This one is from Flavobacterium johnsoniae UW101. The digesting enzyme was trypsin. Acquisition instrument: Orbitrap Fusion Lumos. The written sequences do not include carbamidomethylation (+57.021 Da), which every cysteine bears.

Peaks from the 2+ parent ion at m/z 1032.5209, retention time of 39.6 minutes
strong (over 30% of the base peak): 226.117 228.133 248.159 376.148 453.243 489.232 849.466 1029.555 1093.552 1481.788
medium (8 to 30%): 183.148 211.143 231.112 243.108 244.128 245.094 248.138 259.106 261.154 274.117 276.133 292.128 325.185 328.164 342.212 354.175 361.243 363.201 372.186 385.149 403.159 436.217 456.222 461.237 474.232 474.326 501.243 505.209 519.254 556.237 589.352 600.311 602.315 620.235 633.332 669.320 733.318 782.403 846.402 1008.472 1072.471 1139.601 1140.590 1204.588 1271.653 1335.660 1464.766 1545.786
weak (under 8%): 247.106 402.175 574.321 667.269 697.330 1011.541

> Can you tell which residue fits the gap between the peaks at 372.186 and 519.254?
It works out to 147.068, which fits phenylalanine (F) (residue mass 147.068).

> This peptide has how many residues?
The peptide is 18 residues long.

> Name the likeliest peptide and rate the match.
GSVQFPLNQPM(+15.99)PYDLITK
Match probability: 99%
Close rivals: none

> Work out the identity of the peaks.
{"b3-H2O": 226.117, "b3": 244.128, "y2": 248.159, "internal PLN": 325.185, "b4-H2O": 354.175, "y3": 361.243, "b4": 372.186, "internal PYD": 376.148, "internal PLNQ": 453.243, "y4": 474.326, "internal PYDL": 489.232, "b5-H2O": 501.243, "internal PM(+15.99)PY": 505.209, "b5": 519.254, "y5": 589.352, "internal PYDLI": 602.315, "internal PM(+15.99)PYD": 620.235, "internal PLNQPM(+15.99)": 697.330, "internal PM(+15.99)PYDL": 733.318, "y7": 849.466, "y9-CH4SO": 1029.555, "y9": 1093.552, "y10-NH3": 1204.588, "y11-CH4SO": 1271.653, "y11": 1335.660, "y13-CH4SO": 1481.788, "y13": 1545.786}

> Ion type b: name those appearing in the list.
b3, b4 and b5.

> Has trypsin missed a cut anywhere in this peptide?
No site was missed.